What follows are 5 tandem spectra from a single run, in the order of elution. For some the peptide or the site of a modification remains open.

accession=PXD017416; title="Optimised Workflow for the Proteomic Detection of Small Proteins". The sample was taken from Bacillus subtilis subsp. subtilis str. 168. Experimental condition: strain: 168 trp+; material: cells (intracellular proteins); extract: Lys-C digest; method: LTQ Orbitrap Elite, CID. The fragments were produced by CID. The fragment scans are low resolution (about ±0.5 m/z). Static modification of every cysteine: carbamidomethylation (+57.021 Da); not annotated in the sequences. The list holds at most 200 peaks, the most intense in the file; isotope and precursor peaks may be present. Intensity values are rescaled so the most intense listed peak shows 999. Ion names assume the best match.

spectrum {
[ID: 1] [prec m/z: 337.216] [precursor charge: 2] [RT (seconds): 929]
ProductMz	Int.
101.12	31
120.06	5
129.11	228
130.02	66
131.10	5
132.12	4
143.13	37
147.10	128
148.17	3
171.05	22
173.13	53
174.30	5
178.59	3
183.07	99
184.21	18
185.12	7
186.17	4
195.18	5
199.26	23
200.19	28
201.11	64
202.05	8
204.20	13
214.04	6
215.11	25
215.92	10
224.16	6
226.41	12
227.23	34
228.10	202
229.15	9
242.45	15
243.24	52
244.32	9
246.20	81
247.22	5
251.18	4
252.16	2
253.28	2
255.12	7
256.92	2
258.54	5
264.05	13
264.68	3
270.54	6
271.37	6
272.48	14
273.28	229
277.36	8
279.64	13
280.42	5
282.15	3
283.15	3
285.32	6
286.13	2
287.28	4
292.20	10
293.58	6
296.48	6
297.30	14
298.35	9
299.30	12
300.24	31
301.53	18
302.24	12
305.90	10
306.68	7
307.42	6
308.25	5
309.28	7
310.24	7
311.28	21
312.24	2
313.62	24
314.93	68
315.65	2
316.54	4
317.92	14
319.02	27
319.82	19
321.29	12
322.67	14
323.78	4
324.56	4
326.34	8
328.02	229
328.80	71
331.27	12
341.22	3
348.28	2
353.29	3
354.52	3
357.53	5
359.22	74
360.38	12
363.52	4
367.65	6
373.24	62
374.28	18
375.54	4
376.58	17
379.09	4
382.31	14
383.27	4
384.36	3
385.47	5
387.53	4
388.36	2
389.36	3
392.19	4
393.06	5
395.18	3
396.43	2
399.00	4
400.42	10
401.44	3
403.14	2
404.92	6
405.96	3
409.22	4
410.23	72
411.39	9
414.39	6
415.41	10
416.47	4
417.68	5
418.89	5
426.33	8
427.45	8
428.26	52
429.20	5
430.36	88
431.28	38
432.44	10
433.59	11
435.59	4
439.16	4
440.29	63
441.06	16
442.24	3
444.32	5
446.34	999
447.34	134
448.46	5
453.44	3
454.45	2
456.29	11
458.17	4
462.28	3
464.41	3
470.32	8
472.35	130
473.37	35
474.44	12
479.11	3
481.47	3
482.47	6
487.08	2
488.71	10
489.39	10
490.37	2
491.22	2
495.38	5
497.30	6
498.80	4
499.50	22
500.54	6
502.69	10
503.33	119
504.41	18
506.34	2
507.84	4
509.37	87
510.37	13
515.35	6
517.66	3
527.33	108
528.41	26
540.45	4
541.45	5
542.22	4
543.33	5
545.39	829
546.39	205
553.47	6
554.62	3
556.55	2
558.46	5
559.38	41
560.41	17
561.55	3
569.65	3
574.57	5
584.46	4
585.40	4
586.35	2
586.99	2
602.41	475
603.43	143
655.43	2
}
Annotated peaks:
147.10: y1
246.20: y2
359.22: y3
446.34: y4
545.39: y5
273.28: y5²⁺
602.41: y6
129.11: b2
228.10: b3
527.33: b6
410.23: b5-H2O
509.37: b6-H2O
101.12: a2
200.19: a3
360.38: y3 13C
411.39: b5-H2O 13C
447.34: y4 13C
510.37: b6-H2O 13C
546.39: y5 13C
603.43: y6 13C
Call: AGVSIVK
Match confidence: 0.99

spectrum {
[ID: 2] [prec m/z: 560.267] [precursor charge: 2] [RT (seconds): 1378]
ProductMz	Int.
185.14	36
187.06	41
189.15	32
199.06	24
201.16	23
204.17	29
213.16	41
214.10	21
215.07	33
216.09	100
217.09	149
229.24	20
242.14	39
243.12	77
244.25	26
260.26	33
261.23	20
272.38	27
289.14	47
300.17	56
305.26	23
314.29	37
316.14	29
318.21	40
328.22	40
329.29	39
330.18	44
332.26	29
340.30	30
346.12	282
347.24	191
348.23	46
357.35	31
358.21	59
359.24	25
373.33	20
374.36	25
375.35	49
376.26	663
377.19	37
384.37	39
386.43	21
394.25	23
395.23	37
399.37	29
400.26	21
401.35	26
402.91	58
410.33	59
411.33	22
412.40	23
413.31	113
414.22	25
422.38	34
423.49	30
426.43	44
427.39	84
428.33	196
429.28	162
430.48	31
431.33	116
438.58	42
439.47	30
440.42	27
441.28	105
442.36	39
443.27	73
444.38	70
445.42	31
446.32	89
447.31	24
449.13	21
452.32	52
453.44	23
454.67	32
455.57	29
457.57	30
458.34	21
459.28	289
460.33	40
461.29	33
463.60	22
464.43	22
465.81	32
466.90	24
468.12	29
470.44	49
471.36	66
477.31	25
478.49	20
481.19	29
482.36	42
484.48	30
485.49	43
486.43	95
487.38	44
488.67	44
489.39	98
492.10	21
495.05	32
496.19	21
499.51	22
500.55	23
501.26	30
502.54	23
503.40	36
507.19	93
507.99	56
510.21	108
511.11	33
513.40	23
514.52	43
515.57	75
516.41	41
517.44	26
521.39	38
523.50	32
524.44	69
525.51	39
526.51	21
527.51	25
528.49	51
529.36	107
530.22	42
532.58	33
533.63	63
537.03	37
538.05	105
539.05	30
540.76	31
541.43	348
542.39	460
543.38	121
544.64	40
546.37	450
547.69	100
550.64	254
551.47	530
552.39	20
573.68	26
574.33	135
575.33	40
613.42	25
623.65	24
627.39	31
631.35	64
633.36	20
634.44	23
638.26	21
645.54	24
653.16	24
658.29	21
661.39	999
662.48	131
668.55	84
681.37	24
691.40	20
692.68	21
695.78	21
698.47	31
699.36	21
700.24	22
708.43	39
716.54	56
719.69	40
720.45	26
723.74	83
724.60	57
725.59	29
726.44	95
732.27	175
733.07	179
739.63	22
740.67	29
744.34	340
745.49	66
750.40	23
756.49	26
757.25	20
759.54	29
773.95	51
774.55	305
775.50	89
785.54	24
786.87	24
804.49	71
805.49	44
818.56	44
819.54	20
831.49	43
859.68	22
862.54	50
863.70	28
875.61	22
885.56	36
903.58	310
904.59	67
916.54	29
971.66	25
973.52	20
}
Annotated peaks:
376.26: y3
489.39: y4
546.37: y5
661.39: y6
774.55: y7
903.58: y8
217.09: b2
346.12: b3
459.28: b4
574.33: b5
631.35: b6
744.34: b7
529.36: y5-NH3
328.22: b3-H2O
441.28: b4-H2O
726.44: b7-H2O
189.15: a2
318.21: a3
431.33: a4
551.47: precursor-H2O²⁺
377.19: y3 13C
442.36: b4-H2O 13C
460.33: b4 13C
530.22: y5-NH3 13C
575.33: b5 13C
662.48: y6 13C
745.49: b7 13C
775.50: y7 13C
904.59: y8 13C
Call: TDEIDGISNR
Match confidence: 0.99

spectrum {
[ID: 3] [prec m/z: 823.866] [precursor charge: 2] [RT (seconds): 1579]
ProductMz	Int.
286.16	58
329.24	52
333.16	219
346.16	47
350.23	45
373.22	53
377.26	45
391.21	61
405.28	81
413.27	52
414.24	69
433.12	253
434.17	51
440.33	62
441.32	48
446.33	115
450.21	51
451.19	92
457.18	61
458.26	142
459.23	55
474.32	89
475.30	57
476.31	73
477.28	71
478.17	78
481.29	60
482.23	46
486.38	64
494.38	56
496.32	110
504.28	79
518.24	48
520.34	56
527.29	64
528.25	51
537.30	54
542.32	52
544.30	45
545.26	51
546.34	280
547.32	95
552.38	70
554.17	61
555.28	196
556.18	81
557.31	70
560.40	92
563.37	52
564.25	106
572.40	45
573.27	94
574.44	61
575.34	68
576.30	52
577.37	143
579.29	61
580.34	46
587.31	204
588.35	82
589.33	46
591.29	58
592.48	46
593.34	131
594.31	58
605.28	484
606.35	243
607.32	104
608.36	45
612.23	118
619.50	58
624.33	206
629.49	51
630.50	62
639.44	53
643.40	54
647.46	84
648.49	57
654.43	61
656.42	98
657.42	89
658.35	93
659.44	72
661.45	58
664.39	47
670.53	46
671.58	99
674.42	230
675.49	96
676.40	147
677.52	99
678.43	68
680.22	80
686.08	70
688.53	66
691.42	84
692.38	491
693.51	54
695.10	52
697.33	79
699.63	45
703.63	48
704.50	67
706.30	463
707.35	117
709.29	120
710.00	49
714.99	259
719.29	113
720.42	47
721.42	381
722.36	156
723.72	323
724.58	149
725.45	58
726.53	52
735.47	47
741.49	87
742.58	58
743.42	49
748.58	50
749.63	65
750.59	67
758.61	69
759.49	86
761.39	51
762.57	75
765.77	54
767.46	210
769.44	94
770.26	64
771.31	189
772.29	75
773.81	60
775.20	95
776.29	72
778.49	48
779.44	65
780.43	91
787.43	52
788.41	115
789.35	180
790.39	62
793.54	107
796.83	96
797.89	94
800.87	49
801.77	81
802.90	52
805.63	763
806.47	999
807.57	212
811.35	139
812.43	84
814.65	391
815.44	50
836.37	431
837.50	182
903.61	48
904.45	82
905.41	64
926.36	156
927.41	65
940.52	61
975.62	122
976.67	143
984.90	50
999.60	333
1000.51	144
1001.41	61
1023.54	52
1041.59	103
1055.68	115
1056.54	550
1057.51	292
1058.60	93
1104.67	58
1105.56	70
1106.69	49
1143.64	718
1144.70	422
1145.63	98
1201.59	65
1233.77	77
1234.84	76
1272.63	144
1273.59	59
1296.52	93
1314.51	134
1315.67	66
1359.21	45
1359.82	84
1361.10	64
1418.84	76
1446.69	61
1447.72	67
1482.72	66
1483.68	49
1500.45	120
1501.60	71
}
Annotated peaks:
333.16: y3
446.33: y4
721.42: y6
836.37: y7
999.60: y8
1056.54: y9
1143.64: y10
1272.63: y11
1359.82: y12
1446.69: y13
723.72: y13²⁺
767.46: y14²⁺
504.28: b5
591.29: b6
811.35: b8
926.36: b9
1041.59: b10
1201.59: b11
1314.51: b12
573.27: b6-H2O
1023.54: b10-H2O
1296.52: b12-H2O
1482.72: b14-H2O
476.31: a5
814.65: precursor-H2O²⁺
722.36: y6 13C
812.43: b8 13C
837.50: y7 13C
927.41: b9 13C
1000.51: y8 13C
1057.51: y9 13C
1144.70: y10 13C
1273.59: y11 13C
1315.67: b12 13C
1447.72: y13 13C
Call: ISSSESGYDN(deam)CISVK
Match confidence: 0.99

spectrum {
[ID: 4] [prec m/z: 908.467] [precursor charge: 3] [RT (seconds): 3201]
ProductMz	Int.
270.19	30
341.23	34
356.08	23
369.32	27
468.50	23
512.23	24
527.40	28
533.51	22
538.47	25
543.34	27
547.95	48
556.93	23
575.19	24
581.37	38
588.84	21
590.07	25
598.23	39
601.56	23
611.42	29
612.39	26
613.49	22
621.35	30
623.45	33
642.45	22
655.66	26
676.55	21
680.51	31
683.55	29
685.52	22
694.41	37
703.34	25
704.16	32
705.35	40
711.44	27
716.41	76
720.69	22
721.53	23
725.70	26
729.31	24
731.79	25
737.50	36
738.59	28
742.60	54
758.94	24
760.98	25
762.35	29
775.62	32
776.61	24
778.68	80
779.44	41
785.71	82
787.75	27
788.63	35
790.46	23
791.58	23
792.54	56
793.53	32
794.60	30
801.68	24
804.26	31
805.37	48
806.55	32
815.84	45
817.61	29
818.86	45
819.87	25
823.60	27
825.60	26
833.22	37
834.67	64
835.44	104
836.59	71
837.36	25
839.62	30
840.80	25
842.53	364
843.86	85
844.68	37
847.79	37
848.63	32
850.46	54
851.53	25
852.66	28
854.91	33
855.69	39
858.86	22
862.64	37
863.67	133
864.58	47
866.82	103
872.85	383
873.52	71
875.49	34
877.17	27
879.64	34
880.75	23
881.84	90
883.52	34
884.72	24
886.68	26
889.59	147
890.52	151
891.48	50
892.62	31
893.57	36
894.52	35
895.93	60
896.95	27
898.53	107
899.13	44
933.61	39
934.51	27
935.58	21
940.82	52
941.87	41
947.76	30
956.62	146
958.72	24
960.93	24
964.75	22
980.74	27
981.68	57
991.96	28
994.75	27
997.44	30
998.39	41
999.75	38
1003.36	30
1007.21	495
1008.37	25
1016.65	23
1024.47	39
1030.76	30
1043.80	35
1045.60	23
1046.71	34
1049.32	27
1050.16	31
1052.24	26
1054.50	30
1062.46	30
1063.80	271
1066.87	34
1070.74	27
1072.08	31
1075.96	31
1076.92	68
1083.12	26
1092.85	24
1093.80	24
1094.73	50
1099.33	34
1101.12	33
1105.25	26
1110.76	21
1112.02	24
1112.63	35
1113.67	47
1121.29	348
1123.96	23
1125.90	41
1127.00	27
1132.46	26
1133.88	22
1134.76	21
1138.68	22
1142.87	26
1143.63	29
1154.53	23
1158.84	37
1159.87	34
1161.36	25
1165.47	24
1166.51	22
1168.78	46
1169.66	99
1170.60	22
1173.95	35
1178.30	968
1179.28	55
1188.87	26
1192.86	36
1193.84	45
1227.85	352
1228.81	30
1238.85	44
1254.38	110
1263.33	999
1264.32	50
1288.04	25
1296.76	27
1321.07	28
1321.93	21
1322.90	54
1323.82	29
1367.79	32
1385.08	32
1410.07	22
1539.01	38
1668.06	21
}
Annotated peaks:
805.37: y7
1296.76: y11
1367.79: y12
863.67: y15²⁺
956.62: y17²⁺
1007.21: y18²⁺
1063.80: y19²⁺
1121.29: y20²⁺
1178.30: y21²⁺
785.71: y21³⁺
1227.85: y22²⁺
1263.33: y23²⁺
842.53: y23³⁺
270.19: b3
369.32: b4
598.23: b6
711.44: b7
1254.38: y23-H2O²⁺
Call: VVAVNDLTDANMLAHLLQYDSVHGK
Match confidence: 0.99

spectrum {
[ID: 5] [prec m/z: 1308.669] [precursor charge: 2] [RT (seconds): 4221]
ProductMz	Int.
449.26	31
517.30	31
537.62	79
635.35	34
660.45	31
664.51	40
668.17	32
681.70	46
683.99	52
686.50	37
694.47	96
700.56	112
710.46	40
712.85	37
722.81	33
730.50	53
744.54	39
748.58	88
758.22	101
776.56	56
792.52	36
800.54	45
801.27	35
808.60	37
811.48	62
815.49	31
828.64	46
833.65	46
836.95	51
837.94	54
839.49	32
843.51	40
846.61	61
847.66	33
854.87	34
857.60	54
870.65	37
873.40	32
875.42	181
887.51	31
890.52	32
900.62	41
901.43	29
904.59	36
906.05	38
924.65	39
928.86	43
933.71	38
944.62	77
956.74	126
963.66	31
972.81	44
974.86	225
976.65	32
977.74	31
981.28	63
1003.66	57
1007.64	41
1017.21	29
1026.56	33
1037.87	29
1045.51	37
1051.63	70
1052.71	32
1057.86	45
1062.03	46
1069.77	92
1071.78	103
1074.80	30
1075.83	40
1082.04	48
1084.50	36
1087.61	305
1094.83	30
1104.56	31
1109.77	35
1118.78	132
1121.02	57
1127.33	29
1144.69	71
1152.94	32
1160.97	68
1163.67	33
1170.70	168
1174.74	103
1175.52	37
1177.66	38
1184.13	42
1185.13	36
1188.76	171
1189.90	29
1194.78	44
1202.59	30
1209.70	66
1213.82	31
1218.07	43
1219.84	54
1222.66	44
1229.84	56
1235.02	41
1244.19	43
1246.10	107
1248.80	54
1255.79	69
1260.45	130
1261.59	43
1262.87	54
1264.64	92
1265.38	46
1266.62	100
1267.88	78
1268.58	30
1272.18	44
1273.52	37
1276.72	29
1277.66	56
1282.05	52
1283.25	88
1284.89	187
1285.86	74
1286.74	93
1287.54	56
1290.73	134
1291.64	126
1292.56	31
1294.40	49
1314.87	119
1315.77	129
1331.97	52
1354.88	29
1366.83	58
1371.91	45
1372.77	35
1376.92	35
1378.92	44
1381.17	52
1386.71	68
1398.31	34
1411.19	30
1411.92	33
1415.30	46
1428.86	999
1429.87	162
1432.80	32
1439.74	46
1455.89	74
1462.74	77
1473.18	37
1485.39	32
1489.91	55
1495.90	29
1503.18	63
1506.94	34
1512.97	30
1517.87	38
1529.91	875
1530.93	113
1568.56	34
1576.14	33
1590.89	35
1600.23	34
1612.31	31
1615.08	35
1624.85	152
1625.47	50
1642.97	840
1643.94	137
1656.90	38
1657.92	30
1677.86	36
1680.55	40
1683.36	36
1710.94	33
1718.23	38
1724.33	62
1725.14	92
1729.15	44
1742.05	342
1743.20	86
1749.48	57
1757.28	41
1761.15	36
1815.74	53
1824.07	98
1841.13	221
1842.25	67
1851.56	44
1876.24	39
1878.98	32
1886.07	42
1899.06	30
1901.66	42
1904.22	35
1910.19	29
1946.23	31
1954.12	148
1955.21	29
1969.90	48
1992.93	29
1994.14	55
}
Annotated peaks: -
Call: none found